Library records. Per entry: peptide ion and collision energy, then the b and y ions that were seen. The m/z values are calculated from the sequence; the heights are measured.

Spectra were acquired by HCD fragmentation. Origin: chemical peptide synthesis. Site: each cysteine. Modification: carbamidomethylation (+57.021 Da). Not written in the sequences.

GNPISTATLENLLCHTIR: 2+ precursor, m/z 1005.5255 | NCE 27
moz 175.119 rel 14 ion y1
moz 269.124 rel 28 ion b3
moz 288.203 rel 5 ion y2
moz 382.208 rel 12 ion b4
moz 389.251 rel 6 ion y3
moz 469.241 rel 5 ion b5
moz 526.310 rel 15 ion y4
moz 570.288 rel 4 ion b6
moz 641.325 rel 4 ion b7
moz 686.340 rel 24 ion y5
moz 742.373 rel 4 ion b8
moz 799.424 rel 16 ion y6
moz 814.925 rel 29 ion y14²⁺
moz 919.993 rel 100 ion y16²⁺
moz 1026.551 rel 23 ion y8
moz 1155.594 rel 43 ion y9
moz 1268.678 rel 27 ion y10
moz 1369.726 rel 45 ion y11
moz 1440.763 rel 31 ion y12
moz 1541.810 rel 18 ion y13
moz 1628.842 rel 40 ion y14

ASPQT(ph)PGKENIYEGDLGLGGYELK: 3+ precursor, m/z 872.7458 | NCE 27
moz 147.113 rel 7 ion y1
moz 159.076 rel 7 ion b2
moz 260.197 rel 11 ion y2
moz 384.188 rel 7 ion b4
moz 389.239 rel 6 ion y3
moz 545.732 rel 7 ion b10²⁺
moz 602.274 rel 11 ion b11²⁺
moz 609.324 rel 14 ion y5
moz 666.346 rel 66 ion y6
moz 683.806 rel 5 ion b12²⁺
moz 707.348 rel 10 ion y13²⁺
moz 748.327 rel 10 ion b13²⁺
moz 776.838 rel 4 ion b14²⁺
moz 779.430 rel 26 ion y7
moz 834.351 rel 26 ion b15²⁺
moz 836.451 rel 100 ion y8
moz 949.535 rel 29 ion y9
moz 1026.518 rel 25 ion y19²⁺
moz 1064.562 rel 19 ion y10
moz 1090.456 rel 8 ion b10
moz 1121.584 rel 66 ion y11
moz 1203.541 rel 19 ion b11
moz 1229.581 rel 7 ion y22²⁺
moz 1250.626 rel 40 ion y12
moz 1366.604 rel 4 ion b12
moz 1413.690 rel 24 ion y13

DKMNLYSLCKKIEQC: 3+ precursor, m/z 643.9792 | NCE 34
moz 179.048 rel 100 ion y1
moz 244.129 rel 29 ion b2
moz 307.107 rel 13 ion y2
moz 375.170 rel 21 ion b3
moz 403.215 rel 2 ion y6²⁺
moz 426.700 rel 3 ion b7²⁺
moz 436.150 rel 3 ion y3
moz 483.231 rel 7 ion y7²⁺
moz 489.213 rel 7 ion b4
moz 539.773 rel 4 ion y8²⁺
moz 549.234 rel 2 ion y4
moz 583.289 rel 7 ion y9²⁺
moz 602.297 rel 19 ion b5
moz 664.820 rel 12 ion y10²⁺
moz 677.329 rel 12 ion y5
moz 691.352 rel 4 ion b11²⁺
moz 721.363 rel 8 ion y11²⁺
moz 747.894 rel 2 ion b12²⁺
moz 765.360 rel 6 ion b6
moz 778.384 rel 13 ion y12²⁺
moz 805.424 rel 11 ion y6
moz 812.415 rel 3 ion b13²⁺
moz 843.904 rel 19 ion y13²⁺
moz 852.392 rel 5 ion b7
moz 876.445 rel 3 ion b14²⁺
moz 965.476 rel 14 ion b8
moz 1078.538 rel 5 ion y8
moz 1165.570 rel 10 ion y9
moz 1328.634 rel 5 ion y10
moz 1381.697 rel 2 ion b11

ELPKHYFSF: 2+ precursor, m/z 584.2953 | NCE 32
moz 166.086 rel 47 ion y1
moz 243.134 rel 19 ion b2
moz 253.118 rel 67 ion y2
moz 384.706 rel 5 ion b6²⁺
moz 463.232 rel 100 ion y7²⁺
moz 501.756 rel 7 ion b8²⁺
moz 519.774 rel 5 ion y8²⁺
moz 605.341 rel 4 ion b5
moz 700.309 rel 27 ion y5
moz 768.404 rel 13 ion b6
moz 828.404 rel 8 ion y6
moz 915.472 rel 8 ion b7
moz 925.457 rel 84 ion y7

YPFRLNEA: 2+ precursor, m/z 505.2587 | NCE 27
moz 219.098 rel 2 ion y2
moz 261.123 rel 8 ion b2
moz 333.140 rel 1 ion y3
moz 396.214 rel 3 ion b6²⁺
moz 423.727 rel 100 ion y7²⁺
moz 460.735 rel 16 ion b7²⁺
moz 564.293 rel 2 ion b4
moz 602.326 rel 5 ion y5
moz 677.377 rel 3 ion b5
moz 749.394 rel 33 ion y6
moz 791.420 rel 7 ion b6
moz 846.447 rel 38 ion y7
moz 920.462 rel 3 ion b7

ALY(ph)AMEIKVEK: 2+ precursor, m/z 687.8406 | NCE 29
moz 147.113 rel 34 ion y1
moz 185.128 rel 45 ion b2
moz 276.155 rel 27 ion y2
moz 375.224 rel 27 ion y3
moz 428.158 rel 89 ion b3
moz 499.195 rel 52 ion b4
moz 503.319 rel 42 ion y4
moz 595.780 rel 69 ion y9²⁺
moz 614.788 rel 4 ion b10²⁺
moz 616.403 rel 36 ion y5
moz 630.236 rel 11 ion b5
moz 652.322 rel 49 ion y10²⁺
moz 745.445 rel 44 ion y6
moz 759.278 rel 21 ion b6
moz 872.362 rel 16 ion b7
moz 876.486 rel 58 ion y7
moz 947.523 rel 70 ion y8
moz 1099.526 rel 20 ion b9
moz 1190.553 rel 100 ion y9
moz 1228.568 rel 18 ion b10

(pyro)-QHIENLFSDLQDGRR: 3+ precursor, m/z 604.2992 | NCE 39
moz 175.119 rel 14 ion y1
moz 194.624 rel 7 ion y3²⁺
moz 249.098 rel 100 ion b2
moz 252.138 rel 1 ion y4²⁺
moz 316.167 rel 1 ion y5²⁺
moz 362.182 rel 14 ion b3
moz 372.709 rel 27 ion y6²⁺
moz 388.242 rel 11 ion y3
moz 430.223 rel 2 ion y7²⁺
moz 473.739 rel 3 ion y8²⁺
moz 491.225 rel 5 ion b4
moz 503.268 rel 1 ion y4
moz 547.273 rel 8 ion y9²⁺
moz 603.815 rel 7 ion y10²⁺
moz 605.268 rel 7 ion b5
moz 660.836 rel 11 ion y11²⁺
moz 718.352 rel 3 ion b6
moz 725.358 rel 14 ion y12²⁺
moz 744.411 rel 1 ion y6
moz 781.900 rel 8 ion y13²⁺

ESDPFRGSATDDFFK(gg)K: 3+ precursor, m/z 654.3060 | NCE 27
moz 147.113 rel 21 ion y1
moz 217.082 rel 26 ion b2
moz 332.109 rel 25 ion b3
moz 342.197 rel 11 ion y4²⁺
moz 389.251 rel 54 ion y2
moz 399.711 rel 6 ion y5²⁺
moz 457.224 rel 8 ion y6²⁺
moz 474.215 rel 15 ion b9²⁺
moz 507.748 rel 18 ion y7²⁺
moz 524.738 rel 3 ion b10²⁺
moz 536.319 rel 92 ion y3
moz 543.267 rel 3 ion y8²⁺
moz 639.765 rel 2 ion b12²⁺
moz 683.388 rel 54 ion y4
moz 693.344 rel 7 ion y11²⁺
moz 766.878 rel 10 ion y12²⁺
moz 798.414 rel 65 ion y5
moz 815.405 rel 100 ion y13²⁺
moz 872.918 rel 41 ion y14²⁺
moz 876.385 rel 4 ion b8
moz 913.441 rel 55 ion y6
moz 916.434 rel 27 ion y15²⁺
moz 947.422 rel 28 ion b9
moz 1014.489 rel 23 ion y7
moz 1048.469 rel 5 ion b10
moz 1085.526 rel 6 ion y8
moz 1163.496 rel 3 ion b11
moz 1278.523 rel 6 ion b12
moz 1572.660 rel 3 ion b14

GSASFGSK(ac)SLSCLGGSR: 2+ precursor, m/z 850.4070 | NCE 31
moz 145.061 rel 5 ion b2
moz 175.119 rel 6 ion y1
moz 216.098 rel 4 ion b3
moz 262.151 rel 3 ion y2
moz 303.130 rel 11 ion b4
moz 319.172 rel 9 ion y3
moz 376.194 rel 30 ion y4
moz 450.198 rel 4 ion b5
moz 489.278 rel 12 ion y5
moz 507.220 rel 1 ion b6
moz 553.785 rel 3 ion y10²⁺
moz 594.252 rel 1 ion b7
moz 597.301 rel 1 ion y11²⁺
moz 625.812 rel 3 ion y12²⁺
moz 649.309 rel 21 ion y6
moz 699.346 rel 8 ion y13²⁺
moz 736.341 rel 63 ion y7
moz 742.862 rel 3 ion y14²⁺
moz 764.357 rel 1 ion b8
moz 849.425 rel 38 ion y8
moz 936.457 rel 100 ion y9
moz 1106.562 rel 35 ion y10
moz 1193.594 rel 35 ion y11
moz 1250.616 rel 100 ion y12
moz 1397.684 rel 21 ion y13
moz 1484.716 rel 5 ion y14

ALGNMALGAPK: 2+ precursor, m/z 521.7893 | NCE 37
moz 147.113 rel 12 ion y1
moz 185.128 rel 47 ion b2
moz 242.150 rel 19 ion b3
moz 244.166 rel 100 ion y2
moz 315.203 rel 19 ion y3
moz 356.193 rel 3 ion b4
moz 372.224 rel 35 ion y4
moz 485.308 rel 34 ion y5
moz 487.233 rel 3 ion b5
moz 556.345 rel 42 ion y6
moz 558.270 rel 3 ion b6
moz 687.386 rel 19 ion y7
moz 801.429 rel 12 ion y8
moz 858.450 rel 77 ion y9

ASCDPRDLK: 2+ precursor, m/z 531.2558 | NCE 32
moz 147.113 rel 25 ion y1
moz 159.076 rel 14 ion b2
moz 260.197 rel 64 ion y2
moz 314.692 rel 9 ion y5²⁺
moz 319.107 rel 2 ion b3
moz 375.224 rel 2 ion y3
moz 434.134 rel 11 ion b4
moz 452.221 rel 24 ion y7²⁺
moz 495.737 rel 35 ion y8²⁺
moz 628.378 rel 100 ion y5
moz 687.288 rel 2 ion b6
moz 743.405 rel 7 ion y6
moz 802.315 rel 58 ion b7
moz 903.435 rel 14 ion y7
moz 915.399 rel 9 ion b8
moz 990.467 rel 4 ion y8

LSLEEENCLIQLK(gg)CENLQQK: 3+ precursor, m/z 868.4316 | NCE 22
moz 147.113 rel 10 ion y1
moz 201.123 rel 24 ion b2
moz 275.171 rel 7 ion y2
moz 314.207 rel 5 ion b3
moz 403.230 rel 8 ion y3
moz 443.250 rel 18 ion b4
moz 572.293 rel 13 ion b5
moz 581.288 rel 26 ion y8²⁺
moz 630.357 rel 7 ion y5
moz 637.830 rel 31 ion y9²⁺
moz 701.335 rel 8 ion b6
moz 701.859 rel 40 ion y10²⁺
moz 758.401 rel 17 ion y11²⁺
moz 759.400 rel 10 ion y6
moz 814.943 rel 5 ion y12²⁺
moz 842.932 rel 9 ion b13²⁺
moz 894.958 rel 18 ion y13²⁺
moz 919.430 rel 26 ion y7
moz 951.980 rel 44 ion y14²⁺
moz 1016.501 rel 64 ion y15²⁺
moz 1081.022 rel 97 ion y16²⁺
moz 1088.493 rel 10 ion b9
moz 1145.544 rel 100 ion y17²⁺
moz 1161.568 rel 11 ion y8
moz 1201.577 rel 15 ion b10
moz 1202.086 rel 51 ion y18²⁺
moz 1245.602 rel 25 ion y19²⁺
moz 1274.652 rel 6 ion y9
moz 1402.711 rel 8 ion y10

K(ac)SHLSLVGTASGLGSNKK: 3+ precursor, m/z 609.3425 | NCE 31
moz 147.113 rel 22 ion y1
moz 258.145 rel 7 ion b2
moz 275.208 rel 4 ion y2
moz 323.698 rel 4 ion y6²⁺
moz 352.208 rel 17 ion y7²⁺
moz 395.204 rel 7 ion b3
moz 395.725 rel 31 ion y8²⁺
moz 404.240 rel 8 ion b7²⁺
moz 431.243 rel 28 ion y9²⁺
moz 432.751 rel 8 ion b8²⁺
moz 483.274 rel 26 ion b9²⁺
moz 508.288 rel 6 ion b4
moz 510.278 rel 26 ion y11²⁺
moz 533.304 rel 71 ion y5
moz 559.812 rel 5 ion y12²⁺
moz 595.320 rel 19 ion b5
moz 646.388 rel 23 ion y6
moz 703.410 rel 62 ion y7
moz 708.404 rel 62 ion b6
moz 784.941 rel 5 ion y16²⁺
moz 790.442 rel 100 ion y8
moz 807.472 rel 59 ion b7
moz 861.479 rel 52 ion y9
moz 864.494 rel 41 ion b8
moz 962.527 rel 7 ion y10
moz 965.541 rel 15 ion b9
moz 1019.548 rel 35 ion y11